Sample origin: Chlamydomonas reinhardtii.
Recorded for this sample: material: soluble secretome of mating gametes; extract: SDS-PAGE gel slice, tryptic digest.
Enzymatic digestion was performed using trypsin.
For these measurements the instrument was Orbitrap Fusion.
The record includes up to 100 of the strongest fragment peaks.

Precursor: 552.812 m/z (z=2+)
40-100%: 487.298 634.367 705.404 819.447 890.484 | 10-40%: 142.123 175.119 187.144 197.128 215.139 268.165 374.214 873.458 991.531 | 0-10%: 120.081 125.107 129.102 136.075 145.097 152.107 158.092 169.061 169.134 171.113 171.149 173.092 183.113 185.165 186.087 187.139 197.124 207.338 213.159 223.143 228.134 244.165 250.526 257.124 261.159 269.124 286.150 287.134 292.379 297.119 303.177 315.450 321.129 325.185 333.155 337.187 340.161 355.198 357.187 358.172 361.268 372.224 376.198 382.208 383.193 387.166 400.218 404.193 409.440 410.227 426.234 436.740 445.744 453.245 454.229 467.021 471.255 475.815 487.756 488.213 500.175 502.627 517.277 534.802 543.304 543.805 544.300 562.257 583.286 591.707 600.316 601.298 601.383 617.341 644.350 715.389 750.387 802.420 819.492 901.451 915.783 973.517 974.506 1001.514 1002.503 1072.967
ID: LTANAFLAQR (99%)
Calculated monoisotopic mass: 1103.6087 Da; Intensity explained: 82%; Precursor neutral mass: 1103.609 Da
Peak labels:
175.12 y1
303.18 y2
374.21 y3
487.30 y4
634.37 y5
705.40 y6
819.45 y7
410.23 y7++
890.48 y8
445.74 y8++
991.53 y9
215.14 b2
400.22 b4
471.26 b5
158.09 y1-NH3
286.15 y2-NH3
357.19 y3-NH3
617.34 y5-NH3
802.42 y7-NH3
873.46 y8-NH3
973.52 y9-H2O
974.51 y9-NH3
487.76 y9-NH3++
197.13 b2-H2O
268.17 b3-H2O
382.21 b4-H2O
383.19 b4-NH3
453.25 b5-H2O
454.23 b5-NH3
600.32 b6-H2O
601.30 b6-NH3
187.14 a2
372.22 a4
543.81 precursor-H2O++
544.30 precursor-NH3++
145.10 internal TA-CO
173.09 internal TA
186.09 internal AN
257.12 internal ANA
261.16 internal FL
269.12 internal TAN-H2O
287.13 internal TAN
333.16 internal NAF
358.17 internal TANA
404.19 internal ANAF
120.08 F immonium